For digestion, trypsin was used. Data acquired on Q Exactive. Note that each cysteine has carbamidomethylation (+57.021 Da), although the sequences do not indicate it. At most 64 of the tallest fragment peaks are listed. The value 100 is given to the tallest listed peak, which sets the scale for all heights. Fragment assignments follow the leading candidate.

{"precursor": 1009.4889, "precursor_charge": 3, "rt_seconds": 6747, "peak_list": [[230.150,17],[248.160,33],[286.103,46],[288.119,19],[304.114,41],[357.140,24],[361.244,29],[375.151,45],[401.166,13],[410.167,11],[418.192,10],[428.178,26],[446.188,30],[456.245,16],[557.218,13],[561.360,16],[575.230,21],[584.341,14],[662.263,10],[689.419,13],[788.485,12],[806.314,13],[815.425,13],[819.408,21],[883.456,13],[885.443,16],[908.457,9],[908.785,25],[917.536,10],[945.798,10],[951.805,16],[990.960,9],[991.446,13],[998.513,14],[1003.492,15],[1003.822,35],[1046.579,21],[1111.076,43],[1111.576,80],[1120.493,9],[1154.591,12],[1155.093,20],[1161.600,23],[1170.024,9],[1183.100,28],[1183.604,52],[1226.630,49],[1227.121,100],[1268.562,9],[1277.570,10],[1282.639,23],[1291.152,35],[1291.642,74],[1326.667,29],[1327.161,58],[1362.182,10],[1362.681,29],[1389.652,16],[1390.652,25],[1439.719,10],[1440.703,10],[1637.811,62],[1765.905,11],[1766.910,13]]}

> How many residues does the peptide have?
The peptide is 28 residues long.

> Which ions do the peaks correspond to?
1227.121  y22++ M+1
1111.576  y19++ M+1
1637.811  y14+
1327.161  y24++ M+1
1183.604  y21++ M+1
1226.630  y22++
286.103  b3-H2O+
375.151  b4+
1111.076  y19++
304.114  b3+
1003.822  precursor-NH3+++
248.160  y2+
446.188  b5+
1362.681  y25++ M+1
1326.667  y24++
361.244  y3+
1183.100  y21++
428.178  b5-H2O+
1390.652  b14+ M+1
908.785  y25+++ M+1
357.140  b4-H2O+
1161.600  y10+
819.408  y14++
575.230  b6+
1046.579  y9+
1155.093  y20++ M+1
288.119  internal SEA
230.150  y2-H2O+
456.245  internal PETK
1389.652  b14+
561.360  y5+
1003.492  precursor-H2O+++
584.341  internal PETKK
883.456  y15++
557.218  b6-H2O+
1766.910  y15+ M+1
689.419  y6+
401.166  internal EAAE
806.314  b9+
788.485  y7+
1154.591  y20++
1765.905  y15+
662.263  b7+
1439.719  y12+
1362.182  y25++
418.192  a5+
917.536  y8+
908.457  y25+++
1268.562  b24-NH3++

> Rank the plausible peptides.
SSEAAESGSPETKKPTFMDEEVQSILTK
P(correct): 99%
Also possible: nothing close